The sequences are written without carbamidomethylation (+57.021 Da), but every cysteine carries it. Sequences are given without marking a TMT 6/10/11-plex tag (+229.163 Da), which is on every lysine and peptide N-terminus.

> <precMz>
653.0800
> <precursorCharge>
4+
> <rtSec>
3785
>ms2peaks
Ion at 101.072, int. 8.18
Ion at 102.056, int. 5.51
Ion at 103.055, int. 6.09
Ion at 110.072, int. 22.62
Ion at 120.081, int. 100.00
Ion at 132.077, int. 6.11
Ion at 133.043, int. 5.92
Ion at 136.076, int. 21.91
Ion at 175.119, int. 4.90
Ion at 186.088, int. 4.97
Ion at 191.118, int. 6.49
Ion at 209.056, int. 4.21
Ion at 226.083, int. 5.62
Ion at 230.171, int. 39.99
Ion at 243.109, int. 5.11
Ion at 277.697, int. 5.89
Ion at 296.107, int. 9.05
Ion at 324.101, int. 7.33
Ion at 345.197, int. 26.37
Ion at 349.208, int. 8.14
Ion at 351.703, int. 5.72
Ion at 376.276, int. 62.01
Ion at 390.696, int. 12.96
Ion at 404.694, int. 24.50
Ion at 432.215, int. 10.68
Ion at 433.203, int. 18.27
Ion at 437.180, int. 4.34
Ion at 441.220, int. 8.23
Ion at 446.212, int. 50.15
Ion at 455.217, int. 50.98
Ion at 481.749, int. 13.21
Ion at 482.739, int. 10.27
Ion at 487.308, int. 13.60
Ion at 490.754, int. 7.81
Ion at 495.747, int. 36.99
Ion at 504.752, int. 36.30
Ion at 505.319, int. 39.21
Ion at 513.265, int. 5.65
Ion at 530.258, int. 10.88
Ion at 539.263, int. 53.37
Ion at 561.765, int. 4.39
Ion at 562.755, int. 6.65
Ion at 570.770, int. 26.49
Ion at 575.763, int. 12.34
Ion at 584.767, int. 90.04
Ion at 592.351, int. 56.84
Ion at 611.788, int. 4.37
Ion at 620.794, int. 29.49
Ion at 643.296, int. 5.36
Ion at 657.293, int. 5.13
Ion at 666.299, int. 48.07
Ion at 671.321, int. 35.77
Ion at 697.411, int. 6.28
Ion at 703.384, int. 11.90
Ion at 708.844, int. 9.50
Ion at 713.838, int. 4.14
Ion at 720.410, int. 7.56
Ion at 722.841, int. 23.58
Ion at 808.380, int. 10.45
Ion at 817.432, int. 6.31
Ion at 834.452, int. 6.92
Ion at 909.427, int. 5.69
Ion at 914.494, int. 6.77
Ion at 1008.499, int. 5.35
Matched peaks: 120.081 is imm(F); 584.767 is b8²⁺; 376.276 is y1; 592.351 is y3; 539.263 is b3-NH3; 455.217 is b6²⁺; 446.212 is b6-H2O²⁺; 666.299 is b9²⁺; 230.171 is tag ion; 505.319 is y2; 495.747 is b7-H2O²⁺; 504.752 is b7²⁺; 671.321 is b4; 345.197 is b1; 404.694 is b5²⁺; 722.841 is b10²⁺; 110.072 is imm(H); 136.076 is imm(Y); 487.308 is y2-H2O; 575.763 is b8-H2O²⁺; 703.384 is y4-NH3; 808.380 is b5; 296.107 is internal-CY-CO; 101.072 is imm(Q); 720.410 is y4; 324.101 is internal-CY; 834.452 is y5; 817.432 is y5-NH3; 133.043 is imm(C(cam)); 351.703 is y4-H2O²⁺; 909.427 is b6; 102.056 is imm(E); 1008.499 is b7; 657.293 is b9-H2O²⁺; 243.109 is internal-NQ; 186.088 is internal-AN; 713.838 is b10-H2O²⁺
Peptide call: DPNDHTVCYLLFANQSEK (confidence 90%)
Molecular formula: C109[13C]8H179N27[15N]2O36S
Matched intensity: 79%
Backbone bonds with an ion: 13 of 17
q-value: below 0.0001
Species: Mus musculus

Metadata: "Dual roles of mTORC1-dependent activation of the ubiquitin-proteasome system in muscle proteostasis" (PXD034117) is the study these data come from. The sample material stems from Mus musculus. Conditions of this sample: material: skeletal muscle. Proteolysis: trypsin. Measured on Q Exactive HF.